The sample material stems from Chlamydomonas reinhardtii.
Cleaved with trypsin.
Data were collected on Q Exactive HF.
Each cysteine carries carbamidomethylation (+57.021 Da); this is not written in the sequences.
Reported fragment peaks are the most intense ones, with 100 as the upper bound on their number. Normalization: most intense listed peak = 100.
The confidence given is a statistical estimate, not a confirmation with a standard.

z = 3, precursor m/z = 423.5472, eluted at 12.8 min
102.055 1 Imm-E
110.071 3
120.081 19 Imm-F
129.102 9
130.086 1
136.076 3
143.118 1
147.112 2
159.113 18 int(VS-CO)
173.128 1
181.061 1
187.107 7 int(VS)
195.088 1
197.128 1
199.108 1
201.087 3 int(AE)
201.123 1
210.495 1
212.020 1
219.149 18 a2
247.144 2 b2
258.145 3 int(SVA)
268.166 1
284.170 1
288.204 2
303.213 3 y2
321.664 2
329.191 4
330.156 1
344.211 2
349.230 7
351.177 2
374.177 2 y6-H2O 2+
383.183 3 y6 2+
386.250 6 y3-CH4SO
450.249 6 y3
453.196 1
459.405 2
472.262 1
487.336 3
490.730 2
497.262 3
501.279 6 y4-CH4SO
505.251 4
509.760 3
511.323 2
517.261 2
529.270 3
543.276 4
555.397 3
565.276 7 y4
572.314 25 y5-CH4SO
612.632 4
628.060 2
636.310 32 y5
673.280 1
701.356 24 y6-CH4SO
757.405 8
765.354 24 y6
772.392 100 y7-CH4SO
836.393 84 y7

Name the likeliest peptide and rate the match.
FVSVAEADM[Oxidation]KR (high, 99%)